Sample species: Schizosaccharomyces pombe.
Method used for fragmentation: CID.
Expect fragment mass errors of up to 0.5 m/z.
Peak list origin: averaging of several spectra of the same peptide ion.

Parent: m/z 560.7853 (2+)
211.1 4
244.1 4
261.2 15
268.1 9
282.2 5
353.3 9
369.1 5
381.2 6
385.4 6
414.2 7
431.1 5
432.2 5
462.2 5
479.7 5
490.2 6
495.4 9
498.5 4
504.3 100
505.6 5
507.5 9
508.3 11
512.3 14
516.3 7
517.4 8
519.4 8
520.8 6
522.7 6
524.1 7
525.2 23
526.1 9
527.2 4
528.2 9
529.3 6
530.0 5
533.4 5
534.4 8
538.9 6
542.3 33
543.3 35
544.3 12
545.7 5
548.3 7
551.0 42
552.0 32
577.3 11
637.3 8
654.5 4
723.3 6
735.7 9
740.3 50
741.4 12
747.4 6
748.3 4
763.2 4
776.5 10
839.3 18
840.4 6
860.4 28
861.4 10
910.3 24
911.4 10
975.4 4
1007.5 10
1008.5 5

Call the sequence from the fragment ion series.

The uncharged mass of the precursor at m/z 560.7853 (2+) is 1119.556 Da.

Start at 19.018 (water plus a proton) and follow the y series from the C-terminus:
y2 261.2: +242.2 = a gap (could be E + L/I, or K/Q + N, in either order)
y4 490.2: +229.0 = a gap (could be D + N, or K/Q + T, in either order)
y5 577.3: +87.1 = S
y6 740.3: +163.0 = Y
y7 839.3: +99.0 = V
y8 910.3: +71.0 = A
y9 1007.5: +97.2 = P
MH+ minus the last y ion: 113.1 = L/I

In the b series, reading runs from the N-terminus and begins at a proton (1.007):
b2 211.1: +210.1 = a gap (could be L/I + P, in either order)
b3 282.2: +71.1 = A
b4 381.2: +99.0 = V
b 860.4: +479.2 = an unassigned stretch
From: last b ion; to: whole peptide (MH+ - H2O); difference: 242.2 = a gap (could be E + L/I, or K/Q + N, in either order)

Combined: LPAVYS(229.0 Da)(242.2 Da). These steps give only the mass of each gap. L = Leu or Ile.

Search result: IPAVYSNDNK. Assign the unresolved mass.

ND weighs 229.070, for the gap of 229.0.
NK weighs 242.138, for the gap of 242.2.
Calculated mass 1119.556 Da; observed 1119.556 Da.

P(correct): 99%
Fragment annotation: 211.1: b2; 244.1: y2-NH3; 261.2: y2; 282.2: b3; 353.3: a4; 381.2: b4; 490.2: y4; 495.4: y9-H2O++; 504.3: y9++; 516.3: a5; 577.3: y5; 723.3: y6-NH3; 740.3: y6; 741.4: y6 iso1; 839.3: y7; 840.4: y7 iso1; 860.4: b8; 861.4: b8 iso1; 910.3: y8; 911.4: y8 iso1; 1007.5: y9; 1008.5: y9 iso1